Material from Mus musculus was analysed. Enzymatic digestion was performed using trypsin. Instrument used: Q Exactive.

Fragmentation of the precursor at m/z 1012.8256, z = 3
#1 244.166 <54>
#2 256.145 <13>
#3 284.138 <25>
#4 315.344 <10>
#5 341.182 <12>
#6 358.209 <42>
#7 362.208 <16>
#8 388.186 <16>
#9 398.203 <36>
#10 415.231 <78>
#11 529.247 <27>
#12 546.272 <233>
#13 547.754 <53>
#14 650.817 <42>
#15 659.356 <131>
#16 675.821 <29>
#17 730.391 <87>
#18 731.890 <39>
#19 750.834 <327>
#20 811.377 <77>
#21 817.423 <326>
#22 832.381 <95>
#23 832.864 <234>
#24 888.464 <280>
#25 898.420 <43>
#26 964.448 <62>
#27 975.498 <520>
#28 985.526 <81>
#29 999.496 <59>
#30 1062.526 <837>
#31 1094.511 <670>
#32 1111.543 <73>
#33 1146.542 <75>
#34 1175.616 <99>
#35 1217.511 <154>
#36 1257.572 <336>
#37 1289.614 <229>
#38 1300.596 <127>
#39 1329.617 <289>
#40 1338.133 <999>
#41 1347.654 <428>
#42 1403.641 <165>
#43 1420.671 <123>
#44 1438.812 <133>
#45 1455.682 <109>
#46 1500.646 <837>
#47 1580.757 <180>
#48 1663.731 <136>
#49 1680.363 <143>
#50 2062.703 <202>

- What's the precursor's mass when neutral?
  Taking the proton mass 1.00728 off the m/z and then multiplying by 3 gives 3035.455 Da.

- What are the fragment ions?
  y2 +PK: 244.166
y3 +N: 358.209
y4 +G: 415.231
y5 +M: 546.272
y6 +I: 659.356
y7 +A: 730.391
y8 +S: 817.423
y9 +A: 888.464
y10 +S: 975.498
y11 +S: 1062.526
y12 +L: 1175.616
y14 +GD: 1347.654
y23^2+: 1289.614
y24^2+ +P: 1338.133
b3 +VVY: 362.208
y3-NH3: 341.182
y4-NH3: 398.203
y5-NH3: 529.247
y24-NH3^2+: 1329.617
int(PW-CO): 256.145
int(PW): 284.138

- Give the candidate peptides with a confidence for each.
  VVYPWTQRYFDSFGDLSSASAIMGNPK
How sure: high, 99%
Also possible: n/a

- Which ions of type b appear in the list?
  b3.